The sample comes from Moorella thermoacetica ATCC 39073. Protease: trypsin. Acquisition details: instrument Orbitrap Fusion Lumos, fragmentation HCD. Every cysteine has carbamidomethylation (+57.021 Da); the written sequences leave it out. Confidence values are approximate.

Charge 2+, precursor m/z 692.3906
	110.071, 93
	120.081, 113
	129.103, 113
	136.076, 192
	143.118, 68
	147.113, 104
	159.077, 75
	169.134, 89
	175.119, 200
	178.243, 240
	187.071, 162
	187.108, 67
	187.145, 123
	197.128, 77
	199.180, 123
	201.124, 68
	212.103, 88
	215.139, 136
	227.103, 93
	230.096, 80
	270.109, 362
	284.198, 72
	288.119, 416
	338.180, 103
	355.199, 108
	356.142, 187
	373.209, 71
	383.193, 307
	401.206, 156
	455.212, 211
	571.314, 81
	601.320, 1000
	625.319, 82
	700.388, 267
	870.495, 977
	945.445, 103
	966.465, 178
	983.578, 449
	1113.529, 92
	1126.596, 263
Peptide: GETLIGLVPEEVK
Confidence: 0.99
Calculated monoisotopic mass: 1382.7657 Da
Precursor error: +0.7 ppm
Matched intensity: 69%
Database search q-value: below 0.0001
Order not fixed by the main ion series: G1-E2, P9-V12
Fragment matches: y1 +K (147.113), y5 (601.320), y6 +V (700.388), y8 +GL (870.495), y9 +I (983.578), b2 +GE (187.071), b3 +T (288.119), b4 +L (401.206), b6 +IG (571.314), y1-18 (129.103), b3-18 (270.109), b4-18 (383.193), a2 (159.077), a4 (373.209), int. VP-28 (169.134), int. TL-28 (187.145), int. VP (197.128), int. TL (215.139), int. PE (227.103), int. LIG (284.198), int. VPEE (455.212)